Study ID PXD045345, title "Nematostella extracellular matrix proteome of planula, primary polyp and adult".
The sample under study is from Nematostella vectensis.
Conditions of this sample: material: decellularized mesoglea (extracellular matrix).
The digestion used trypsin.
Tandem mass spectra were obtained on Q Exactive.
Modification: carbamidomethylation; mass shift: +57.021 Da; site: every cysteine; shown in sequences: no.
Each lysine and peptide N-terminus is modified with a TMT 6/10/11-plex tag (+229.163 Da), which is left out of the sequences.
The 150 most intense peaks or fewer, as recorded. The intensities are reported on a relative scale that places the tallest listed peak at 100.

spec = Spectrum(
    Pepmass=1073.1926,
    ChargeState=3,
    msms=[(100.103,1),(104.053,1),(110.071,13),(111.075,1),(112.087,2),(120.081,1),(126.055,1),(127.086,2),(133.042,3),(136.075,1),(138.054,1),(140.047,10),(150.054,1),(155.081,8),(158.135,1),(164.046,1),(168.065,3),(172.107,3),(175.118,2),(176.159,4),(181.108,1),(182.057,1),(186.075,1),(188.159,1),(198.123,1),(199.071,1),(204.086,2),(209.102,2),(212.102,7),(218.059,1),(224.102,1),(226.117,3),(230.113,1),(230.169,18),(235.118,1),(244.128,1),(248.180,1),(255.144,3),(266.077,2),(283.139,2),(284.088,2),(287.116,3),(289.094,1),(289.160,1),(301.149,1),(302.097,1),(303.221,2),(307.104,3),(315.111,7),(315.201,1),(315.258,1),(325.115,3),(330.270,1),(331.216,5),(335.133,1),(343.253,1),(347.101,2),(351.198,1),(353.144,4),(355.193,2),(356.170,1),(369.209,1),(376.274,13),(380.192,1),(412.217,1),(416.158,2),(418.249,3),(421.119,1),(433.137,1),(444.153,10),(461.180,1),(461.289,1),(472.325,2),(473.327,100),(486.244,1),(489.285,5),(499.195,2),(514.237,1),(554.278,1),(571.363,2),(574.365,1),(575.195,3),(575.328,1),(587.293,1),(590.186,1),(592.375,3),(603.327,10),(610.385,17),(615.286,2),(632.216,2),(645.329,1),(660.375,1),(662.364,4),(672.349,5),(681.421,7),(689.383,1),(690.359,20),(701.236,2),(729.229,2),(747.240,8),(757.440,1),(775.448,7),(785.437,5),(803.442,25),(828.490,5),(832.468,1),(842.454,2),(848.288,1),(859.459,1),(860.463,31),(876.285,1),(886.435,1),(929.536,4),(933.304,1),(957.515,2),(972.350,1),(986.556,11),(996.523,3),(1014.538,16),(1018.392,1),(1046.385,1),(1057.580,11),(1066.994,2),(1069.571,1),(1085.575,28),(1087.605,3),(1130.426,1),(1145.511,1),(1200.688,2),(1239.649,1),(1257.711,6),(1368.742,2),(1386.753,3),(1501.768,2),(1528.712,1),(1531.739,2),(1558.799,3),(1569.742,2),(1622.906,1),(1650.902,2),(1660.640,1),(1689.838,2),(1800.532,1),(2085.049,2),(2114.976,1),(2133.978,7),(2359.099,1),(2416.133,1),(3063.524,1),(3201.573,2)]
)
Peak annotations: 376.27 y1 +K; 473.33 y2 +P; 610.39 y3 +H; 681.42 y4 +A; 828.49 y5 +F; 929.54 y6 +T; 986.56 y7 +G; 1087.61 y8 +T; 1200.69 y9 +L; 1257.71 y10 +G; 1386.75 y11 +E; 1501.77 y12 +D; 1558.80 y13 +G; 1689.84 y14 +M; 1066.99 y18^2+; 331.22 b1 +T; 418.25 b2 +S; 489.29 b3 +A; 603.33 b4 +N; 690.36 b5 +S; 803.44 b6 +L; 860.46 b7 +G; 957.52 b8 +P; 1014.54 b9 +G; 1085.58 b10 +A; 1239.65 b12 +PG; 1528.71 b14 +CE; 592.38 y3-H2O; 1368.74 y11-H2O; 2114.98 y18-H2O; 672.35 b5-H2O; 785.44 b6-H2O; 842.45 b7-H2O; 996.52 b9-H2O; 303.22 a1; 461.29 a3; 575.33 a4; 662.36 a5; 775.45 a6; 832.47 a7; 1057.58 a10; 127.09 internal-GP-CO; 155.08 internal-GP; 181.11 internal-AH-CO; 209.10 internal-AH; 212.10 internal-GPG; 218.06 internal-GC; 226.12 internal-PGA; 235.12 internal-HP; 283.14 internal-GPGA; 284.09 internal-GDE-H2O; 302.10 internal-GDE; 315.11 internal-PGC; 347.10 internal-GCE; 356.17 internal-FAH; 380.19 internal-PGAPG; 421.12 internal-CEM; 433.14 internal-EMGD; 444.15 internal-PGCE; 575.20 internal-PGCEM; 632.22 internal-PGCEMG; 104.05 imm. M; 110.07 imm. H; 120.08 imm. F; 133.04 imm. C(cam); 230.17 tag ion; 111.08 imm. H isotope
Proposed sequence: TSANSLGPGAPGCEMGDEGLTGTFAHPK, probability 0.99
Mods: only the fixed ones | Formula: C131[13C]8H219N35[15N]2O46S2 | Theoretical neutral mass: 3216.5585 Da | Bond coverage: 25 of 27 | Protein: MACPF domain-containing protein (NEMVEDRAFT_v1g196264, A7RF42) | Location: 413-440 | Species: Nematostella vectensis | Precursor neutral mass: 3216.556 Da